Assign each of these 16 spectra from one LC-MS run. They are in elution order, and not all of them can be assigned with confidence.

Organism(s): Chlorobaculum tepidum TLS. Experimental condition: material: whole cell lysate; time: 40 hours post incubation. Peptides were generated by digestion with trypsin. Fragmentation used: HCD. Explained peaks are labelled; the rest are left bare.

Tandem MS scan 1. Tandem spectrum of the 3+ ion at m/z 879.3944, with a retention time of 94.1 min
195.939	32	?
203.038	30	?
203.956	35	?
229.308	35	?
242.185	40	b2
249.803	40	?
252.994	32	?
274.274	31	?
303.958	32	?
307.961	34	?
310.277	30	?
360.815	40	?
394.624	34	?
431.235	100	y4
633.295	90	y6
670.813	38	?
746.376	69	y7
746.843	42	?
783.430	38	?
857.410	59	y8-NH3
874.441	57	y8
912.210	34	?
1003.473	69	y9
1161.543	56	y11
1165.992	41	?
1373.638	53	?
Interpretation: IKDWNEFHEEM[+15.9949]SAEQLSDQGAR 90%
Molecular formula: C111H166N32O41S | Calculated monoisotopic mass: 2635.1609 Da | From protein: Glutamate synthase, small subunit (gltD-2, Q8KFC5)

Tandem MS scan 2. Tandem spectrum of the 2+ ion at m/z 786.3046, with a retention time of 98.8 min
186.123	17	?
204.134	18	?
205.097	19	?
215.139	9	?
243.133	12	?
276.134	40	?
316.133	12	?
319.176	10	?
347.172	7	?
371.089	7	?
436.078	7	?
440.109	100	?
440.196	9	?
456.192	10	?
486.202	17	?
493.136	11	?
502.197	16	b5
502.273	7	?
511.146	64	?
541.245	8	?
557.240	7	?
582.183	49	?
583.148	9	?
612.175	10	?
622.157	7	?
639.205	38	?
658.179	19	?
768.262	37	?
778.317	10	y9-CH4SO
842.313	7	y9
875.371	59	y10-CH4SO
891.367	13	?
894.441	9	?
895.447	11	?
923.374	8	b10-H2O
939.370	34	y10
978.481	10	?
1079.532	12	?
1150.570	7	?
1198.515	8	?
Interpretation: ADM[+15.9949]PAMPPGGMGGGM[+15.9949]Y 15% / ADMPAM[+15.9949]PPGGMGGGM[+15.9949]Y 15% / ADM[+15.9949]PAMPPGGM[+15.9949]GGGMY 15% / ADMPAM[+15.9949]PPGGM[+15.9949]GGGMY 15%
The fragments leave the site open.

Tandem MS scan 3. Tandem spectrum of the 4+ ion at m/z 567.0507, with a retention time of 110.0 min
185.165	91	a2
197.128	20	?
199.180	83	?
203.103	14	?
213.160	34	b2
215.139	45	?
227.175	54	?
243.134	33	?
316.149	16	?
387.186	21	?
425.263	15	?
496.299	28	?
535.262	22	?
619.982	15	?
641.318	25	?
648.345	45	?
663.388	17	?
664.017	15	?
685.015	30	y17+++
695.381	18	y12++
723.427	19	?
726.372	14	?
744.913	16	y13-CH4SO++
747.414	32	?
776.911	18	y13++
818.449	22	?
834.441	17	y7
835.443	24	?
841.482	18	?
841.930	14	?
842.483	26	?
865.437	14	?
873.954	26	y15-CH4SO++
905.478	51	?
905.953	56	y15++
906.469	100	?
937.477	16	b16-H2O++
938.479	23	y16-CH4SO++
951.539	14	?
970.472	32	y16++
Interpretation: VILEEEYAAKREEM[+15.9949]LANIK 90%
Molecular formula: C99H165N25O33S | Calculated monoisotopic mass: 2264.1722 Da | From protein: 30S ribosomal protein S1 (rpsA, Q8KFN4)

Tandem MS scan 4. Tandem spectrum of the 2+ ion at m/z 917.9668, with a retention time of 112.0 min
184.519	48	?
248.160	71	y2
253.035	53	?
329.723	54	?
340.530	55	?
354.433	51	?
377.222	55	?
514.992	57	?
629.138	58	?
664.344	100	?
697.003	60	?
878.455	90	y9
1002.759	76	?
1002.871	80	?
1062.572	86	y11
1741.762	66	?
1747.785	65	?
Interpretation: M[+15.9949]DPTLQAALSASSGQITK 60%

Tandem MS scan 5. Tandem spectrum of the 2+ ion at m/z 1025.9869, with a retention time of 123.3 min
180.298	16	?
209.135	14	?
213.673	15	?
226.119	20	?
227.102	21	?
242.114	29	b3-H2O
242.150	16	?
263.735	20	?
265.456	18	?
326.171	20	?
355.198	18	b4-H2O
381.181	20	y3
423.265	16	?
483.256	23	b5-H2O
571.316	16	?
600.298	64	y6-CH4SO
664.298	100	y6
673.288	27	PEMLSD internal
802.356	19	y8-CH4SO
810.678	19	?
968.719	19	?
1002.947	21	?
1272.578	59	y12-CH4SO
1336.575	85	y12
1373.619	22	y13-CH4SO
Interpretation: ATSIQLTPEMLSDPDAM[+15.9949]SK 60%

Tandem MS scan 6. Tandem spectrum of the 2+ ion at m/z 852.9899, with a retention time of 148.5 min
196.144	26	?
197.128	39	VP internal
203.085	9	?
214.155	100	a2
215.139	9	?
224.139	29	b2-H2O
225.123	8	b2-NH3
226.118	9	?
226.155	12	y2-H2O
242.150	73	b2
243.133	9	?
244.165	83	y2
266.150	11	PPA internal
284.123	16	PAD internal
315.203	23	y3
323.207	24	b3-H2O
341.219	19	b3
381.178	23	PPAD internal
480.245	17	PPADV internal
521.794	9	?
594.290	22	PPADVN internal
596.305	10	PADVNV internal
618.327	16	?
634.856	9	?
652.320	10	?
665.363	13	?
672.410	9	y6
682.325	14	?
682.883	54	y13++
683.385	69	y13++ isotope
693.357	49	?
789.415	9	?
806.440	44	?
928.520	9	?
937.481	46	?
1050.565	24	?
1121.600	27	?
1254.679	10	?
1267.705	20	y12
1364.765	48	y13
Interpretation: QIVPPADVNVIMIAPK 90%
Molecular formula: C78H133N19O21S | Calculated monoisotopic mass: 1703.9644 Da | From protein: Ketol-acid reductoisomerase (NADP(+)) (ilvC, Q8KER7)

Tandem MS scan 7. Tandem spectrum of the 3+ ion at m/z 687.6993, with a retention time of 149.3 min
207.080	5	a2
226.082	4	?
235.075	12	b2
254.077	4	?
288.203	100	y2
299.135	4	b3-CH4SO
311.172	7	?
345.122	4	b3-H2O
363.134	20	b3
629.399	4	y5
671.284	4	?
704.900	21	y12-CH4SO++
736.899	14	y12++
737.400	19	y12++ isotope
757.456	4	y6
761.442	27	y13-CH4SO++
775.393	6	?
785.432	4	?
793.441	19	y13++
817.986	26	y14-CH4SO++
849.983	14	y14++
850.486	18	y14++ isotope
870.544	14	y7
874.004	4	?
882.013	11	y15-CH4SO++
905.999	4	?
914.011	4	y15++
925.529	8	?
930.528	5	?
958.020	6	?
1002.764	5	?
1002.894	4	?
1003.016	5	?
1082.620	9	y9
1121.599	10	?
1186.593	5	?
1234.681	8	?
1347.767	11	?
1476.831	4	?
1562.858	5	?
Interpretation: M[+15.9949]SQLLSM[+15.9949]RPDLQILDIR 99%
Molecular formula: C87H153N25O28S2 | Calculated monoisotopic mass: 2060.0758 Da | From protein: Porphobilinogen deaminase (hemC, Q8KCJ4)

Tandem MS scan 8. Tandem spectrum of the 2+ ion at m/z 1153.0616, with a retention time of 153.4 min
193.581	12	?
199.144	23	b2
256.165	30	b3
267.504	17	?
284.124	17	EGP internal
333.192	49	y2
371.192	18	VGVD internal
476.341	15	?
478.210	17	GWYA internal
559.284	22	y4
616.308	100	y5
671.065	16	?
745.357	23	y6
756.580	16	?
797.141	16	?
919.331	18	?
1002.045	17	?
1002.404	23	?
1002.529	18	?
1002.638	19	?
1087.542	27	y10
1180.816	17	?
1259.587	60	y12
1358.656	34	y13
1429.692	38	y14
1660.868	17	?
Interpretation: VVGVDGWYAVGDSAALEGPEWK 90%
Molecular formula: C106H153N25O33 | Calculated monoisotopic mass: 2304.1063 Da | From protein: Sulfide-quinone reductase (CT1087, Q8KDG3)

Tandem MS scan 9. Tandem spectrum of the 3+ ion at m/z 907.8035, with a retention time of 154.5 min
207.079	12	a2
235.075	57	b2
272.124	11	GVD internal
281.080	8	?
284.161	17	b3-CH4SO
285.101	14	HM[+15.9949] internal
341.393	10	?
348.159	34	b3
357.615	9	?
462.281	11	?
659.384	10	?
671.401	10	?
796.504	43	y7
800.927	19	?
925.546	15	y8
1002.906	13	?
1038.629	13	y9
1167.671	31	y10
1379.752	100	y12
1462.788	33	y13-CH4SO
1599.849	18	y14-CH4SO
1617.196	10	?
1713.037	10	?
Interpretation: M[+15.9949]SLAGVDVGLVHM[+15.9949]PDEIEPVAIQLR 90%
Molecular formula: C118H197N31O38S2 | Calculated monoisotopic mass: 2720.3877 Da | From protein: AcrB/AcrD/AcrF family protein (CT2047, Q8KAV4)

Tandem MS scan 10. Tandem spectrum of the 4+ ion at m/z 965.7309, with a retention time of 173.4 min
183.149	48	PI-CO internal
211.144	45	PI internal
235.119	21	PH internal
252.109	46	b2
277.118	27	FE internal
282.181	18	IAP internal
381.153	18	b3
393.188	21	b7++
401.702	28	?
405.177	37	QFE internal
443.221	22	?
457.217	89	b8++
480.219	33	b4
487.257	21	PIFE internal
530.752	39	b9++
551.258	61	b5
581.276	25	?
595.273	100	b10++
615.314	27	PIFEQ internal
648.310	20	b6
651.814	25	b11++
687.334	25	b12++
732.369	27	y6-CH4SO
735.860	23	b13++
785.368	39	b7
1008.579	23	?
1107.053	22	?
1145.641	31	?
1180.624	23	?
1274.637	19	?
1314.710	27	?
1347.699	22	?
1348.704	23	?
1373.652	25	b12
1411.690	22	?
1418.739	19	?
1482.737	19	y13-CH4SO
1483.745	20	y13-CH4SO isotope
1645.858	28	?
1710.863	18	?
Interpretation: HNEVAPHQFEIAPIFEQVNLASDHNLLVM[+15.9949]EVM[+15.9949]R 90%
Molecular formula: C170H263N47O52S2 | Calculated monoisotopic mass: 3858.8822 Da | From protein: Glutamine synthetase (glnA, Q8KCK4)

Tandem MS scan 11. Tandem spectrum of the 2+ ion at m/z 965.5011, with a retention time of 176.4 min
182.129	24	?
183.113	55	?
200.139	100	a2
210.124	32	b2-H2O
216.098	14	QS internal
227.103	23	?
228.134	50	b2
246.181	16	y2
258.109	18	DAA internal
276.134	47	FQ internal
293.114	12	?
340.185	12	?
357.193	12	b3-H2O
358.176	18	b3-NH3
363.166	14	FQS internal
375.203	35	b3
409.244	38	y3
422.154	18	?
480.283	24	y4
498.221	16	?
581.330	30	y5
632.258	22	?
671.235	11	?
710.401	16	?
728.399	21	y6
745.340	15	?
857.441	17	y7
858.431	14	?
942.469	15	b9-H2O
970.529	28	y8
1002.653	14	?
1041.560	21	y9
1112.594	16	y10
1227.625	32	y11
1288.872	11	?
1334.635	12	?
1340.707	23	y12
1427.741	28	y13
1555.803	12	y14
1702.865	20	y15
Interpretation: QVFQSLDAALEFTAYVK 99%
Molecular formula: C90H136N20O27 | Calculated monoisotopic mass: 1928.9884 Da | From protein: Probable nicotinate-nucleotide pyrophosphorylase [carboxylating] (nadC, Q8KB55)

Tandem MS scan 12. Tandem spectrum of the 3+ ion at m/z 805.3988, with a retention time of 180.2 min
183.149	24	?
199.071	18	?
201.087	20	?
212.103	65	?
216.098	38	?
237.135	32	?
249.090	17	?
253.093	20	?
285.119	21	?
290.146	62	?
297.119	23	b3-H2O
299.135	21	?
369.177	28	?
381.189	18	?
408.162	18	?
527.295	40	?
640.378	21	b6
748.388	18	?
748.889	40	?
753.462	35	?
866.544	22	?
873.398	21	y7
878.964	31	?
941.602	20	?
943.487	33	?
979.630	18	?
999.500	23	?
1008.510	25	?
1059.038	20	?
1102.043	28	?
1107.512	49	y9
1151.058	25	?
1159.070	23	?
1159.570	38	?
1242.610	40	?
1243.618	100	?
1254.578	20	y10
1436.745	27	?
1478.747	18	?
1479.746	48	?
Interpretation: QADVLLM[+15.9949]M[+15.9949]LLFPHSFSFEEK 60%

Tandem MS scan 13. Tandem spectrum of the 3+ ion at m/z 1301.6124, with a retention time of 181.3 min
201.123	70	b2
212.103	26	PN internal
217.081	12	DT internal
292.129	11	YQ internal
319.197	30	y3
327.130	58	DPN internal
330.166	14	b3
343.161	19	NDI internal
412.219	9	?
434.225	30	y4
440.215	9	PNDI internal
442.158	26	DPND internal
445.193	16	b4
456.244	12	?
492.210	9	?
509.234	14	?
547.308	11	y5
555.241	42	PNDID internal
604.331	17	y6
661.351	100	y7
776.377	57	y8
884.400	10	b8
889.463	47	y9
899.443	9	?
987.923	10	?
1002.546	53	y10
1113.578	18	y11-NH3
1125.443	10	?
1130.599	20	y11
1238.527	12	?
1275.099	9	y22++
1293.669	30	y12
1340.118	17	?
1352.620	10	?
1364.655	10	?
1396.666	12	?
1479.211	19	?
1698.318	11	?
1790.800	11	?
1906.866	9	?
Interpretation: SLEDPNDIDIIEFREEFGDDM[+15.9949]IYQLLDGGLDTAK 90%
Molecular formula: C170H260N40O63S | Calculated monoisotopic mass: 3901.8092 Da | From protein: Transcription termination/antitermination protein NusA (nusA, Q8KFT2)

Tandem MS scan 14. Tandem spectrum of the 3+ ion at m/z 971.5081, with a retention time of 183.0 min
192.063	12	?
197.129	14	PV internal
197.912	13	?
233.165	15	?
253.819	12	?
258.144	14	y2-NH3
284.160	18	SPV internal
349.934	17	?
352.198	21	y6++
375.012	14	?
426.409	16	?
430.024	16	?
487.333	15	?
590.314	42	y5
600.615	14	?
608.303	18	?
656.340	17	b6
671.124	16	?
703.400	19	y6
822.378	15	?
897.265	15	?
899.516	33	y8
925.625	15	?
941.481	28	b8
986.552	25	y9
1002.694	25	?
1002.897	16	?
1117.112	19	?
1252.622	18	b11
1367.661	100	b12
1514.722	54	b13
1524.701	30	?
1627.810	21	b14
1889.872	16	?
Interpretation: [-17.0265]-QFIGNIERPDVDFIEGLSPVISIDQK 90%
Molecular formula: C132H206N32O42 | Calculated monoisotopic mass: 2911.4967 Da | From protein: UvrABC system protein A (uvrA1, Q8KBU3)

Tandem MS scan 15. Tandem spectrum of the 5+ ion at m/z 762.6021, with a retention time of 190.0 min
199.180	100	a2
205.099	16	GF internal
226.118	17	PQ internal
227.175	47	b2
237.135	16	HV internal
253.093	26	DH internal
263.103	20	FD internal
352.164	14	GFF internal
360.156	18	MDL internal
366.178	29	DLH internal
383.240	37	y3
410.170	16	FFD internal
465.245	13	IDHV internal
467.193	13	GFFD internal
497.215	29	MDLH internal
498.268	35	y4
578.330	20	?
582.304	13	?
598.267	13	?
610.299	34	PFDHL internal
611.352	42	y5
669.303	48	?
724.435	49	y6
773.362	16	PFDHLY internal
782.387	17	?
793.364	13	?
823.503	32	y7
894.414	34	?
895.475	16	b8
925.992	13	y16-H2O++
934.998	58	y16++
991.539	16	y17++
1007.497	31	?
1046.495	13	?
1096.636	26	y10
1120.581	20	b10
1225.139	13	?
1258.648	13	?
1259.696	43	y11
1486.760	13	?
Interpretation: ILTMDLHAPQIQGFFDIPFDHLYSSVVLIDHVK 90%
Molecular formula: C179H270N42O48S | Calculated monoisotopic mass: 3807.9698 Da | From protein: Ribose-phosphate pyrophosphokinase (prs, Q8KCQ2)

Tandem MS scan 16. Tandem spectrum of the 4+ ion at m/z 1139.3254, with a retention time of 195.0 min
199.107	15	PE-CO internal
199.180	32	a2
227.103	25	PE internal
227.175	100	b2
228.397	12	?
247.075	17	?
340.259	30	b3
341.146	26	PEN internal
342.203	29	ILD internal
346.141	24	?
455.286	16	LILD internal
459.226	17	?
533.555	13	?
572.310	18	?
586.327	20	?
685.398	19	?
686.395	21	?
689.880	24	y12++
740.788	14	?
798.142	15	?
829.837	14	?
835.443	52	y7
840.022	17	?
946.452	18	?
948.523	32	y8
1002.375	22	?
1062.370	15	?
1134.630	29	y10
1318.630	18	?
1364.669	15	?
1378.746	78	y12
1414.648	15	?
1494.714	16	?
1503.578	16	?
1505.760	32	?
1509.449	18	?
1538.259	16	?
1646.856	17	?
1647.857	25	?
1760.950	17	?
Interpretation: LLILDM[+15.9949]VIDDPENPNFDYLSHYILGAGMPFSVLGFKEQAR 35% / LLILDMVIDDPENPNFDYLSHYILGAGM[+15.9949]PFSVLGFKEQAR 25%
The fragments leave the site open.